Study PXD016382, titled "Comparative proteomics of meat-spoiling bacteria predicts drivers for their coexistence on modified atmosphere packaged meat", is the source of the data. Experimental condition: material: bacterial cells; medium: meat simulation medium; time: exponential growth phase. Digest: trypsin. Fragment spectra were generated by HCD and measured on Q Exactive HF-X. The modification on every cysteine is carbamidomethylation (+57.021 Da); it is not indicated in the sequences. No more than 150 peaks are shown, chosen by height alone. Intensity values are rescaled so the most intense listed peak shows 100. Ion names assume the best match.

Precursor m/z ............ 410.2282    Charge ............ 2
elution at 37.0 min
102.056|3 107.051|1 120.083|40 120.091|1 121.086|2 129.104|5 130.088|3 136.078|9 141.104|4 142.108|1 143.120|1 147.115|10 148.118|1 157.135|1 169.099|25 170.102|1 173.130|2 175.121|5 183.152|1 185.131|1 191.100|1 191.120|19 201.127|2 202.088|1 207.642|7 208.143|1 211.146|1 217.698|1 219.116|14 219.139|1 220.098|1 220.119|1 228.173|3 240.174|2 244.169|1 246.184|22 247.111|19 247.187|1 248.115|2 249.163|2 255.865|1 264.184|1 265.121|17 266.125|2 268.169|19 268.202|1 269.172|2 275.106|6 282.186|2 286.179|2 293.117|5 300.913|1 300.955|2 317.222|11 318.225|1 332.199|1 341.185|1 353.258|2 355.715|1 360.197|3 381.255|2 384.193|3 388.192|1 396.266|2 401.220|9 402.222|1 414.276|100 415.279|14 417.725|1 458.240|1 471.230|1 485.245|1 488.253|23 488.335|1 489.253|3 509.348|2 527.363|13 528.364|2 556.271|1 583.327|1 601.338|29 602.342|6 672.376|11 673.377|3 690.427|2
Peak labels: 175.121 (y1) | 401.220 (y3) | 488.253 (y4) | 601.338 (y5) | 672.376 (y6) | 219.116 (b2) | 332.199 (b3) | 384.193 (y3-NH3) | 471.230 (y4-NH3) | 583.327 (y5-H2O) | 191.120 (a2) | 102.056 (imm(E)) | 120.083 (imm(F)) | 121.086 (imm(F) M+1) | 220.119 (b2 M+1) | 402.222 (y3 M+1) | 489.253 (y4 M+1) | 602.342 (y5 M+1) | 673.377 (y6 M+1)
Candidate: FAISPER
Chance of being right: 99%
Next best: none found
Modifications: none
Elemental formula: C37H58N10O11
Mass error: +16.1 ppm
Explained intensity: 33%
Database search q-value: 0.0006
Taxon: Carnobacterium divergens
Observed mass: 818.442 Da
Residues whose order the peaks leave open: P5-E6
Probable second peptide in the scan: EYIPAVK [z=2] - 147.115 (y1) | 246.184 (y2) | 293.117 (b2) | 317.222 (y3) | 414.276 (y4) | 527.363 (y5) | 690.427 (y6)